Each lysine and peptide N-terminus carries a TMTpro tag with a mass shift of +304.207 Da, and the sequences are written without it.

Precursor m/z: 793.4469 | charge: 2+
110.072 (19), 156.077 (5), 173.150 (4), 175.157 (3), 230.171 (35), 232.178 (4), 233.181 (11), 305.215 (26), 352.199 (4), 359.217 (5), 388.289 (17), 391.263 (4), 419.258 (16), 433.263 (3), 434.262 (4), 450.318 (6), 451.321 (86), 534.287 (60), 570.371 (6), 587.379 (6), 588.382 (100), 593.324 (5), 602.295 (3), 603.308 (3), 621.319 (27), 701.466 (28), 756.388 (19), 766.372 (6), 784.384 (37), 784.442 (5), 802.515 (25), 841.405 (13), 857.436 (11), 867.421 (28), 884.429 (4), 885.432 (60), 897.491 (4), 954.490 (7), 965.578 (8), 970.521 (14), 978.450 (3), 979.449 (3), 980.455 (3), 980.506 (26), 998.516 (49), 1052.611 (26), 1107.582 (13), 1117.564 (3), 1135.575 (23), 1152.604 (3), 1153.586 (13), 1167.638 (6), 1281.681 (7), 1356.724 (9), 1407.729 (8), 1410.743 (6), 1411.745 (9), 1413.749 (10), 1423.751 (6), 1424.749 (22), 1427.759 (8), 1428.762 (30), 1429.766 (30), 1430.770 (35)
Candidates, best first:
* NDSYTLHK, 99%
Modifications: only the fixed ones
Elemental formula: C58[13C]14H114N14[15N]4O21
Calculated mass: 1584.8757 Da
Matched intensity: 69%
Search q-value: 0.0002
Protein's organism: Mus musculus
Precursor neutral mass: 1584.879 Da
Order not fixed by the main ion series: none
Identified fragments: 110.072 = H immonium, 305.215 = tag ion, 352.199 = internal-TLH, 391.263 = a1, 419.258 = b1, 451.321 = y1, 534.287 = b2, 570.371 = y2-H2O, 588.382 = y2, 593.324 = a3, 603.308 = b3-H2O, 621.319 = b3, 701.466 = y3, 756.388 = a4, 766.372 = b4-H2O, 784.384 = b4, 784.442 = parent-H2O++, 802.515 = y4, 857.436 = a5, 867.421 = b5-H2O, 885.432 = b5, 965.578 = y5, 970.521 = a6, 980.506 = b6-H2O, 998.516 = b6, 1052.611 = y6, 1107.582 = a7, 1117.564 = b7-H2O, 1135.575 = b7, 1167.638 = y7

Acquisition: Sample: Mus musculus. Sample conditions: run type: fraction series; material: liver; fraction: 40. Digested with trypsin. Fragment spectra were generated by HCD and measured on Orbitrap Exploris 480.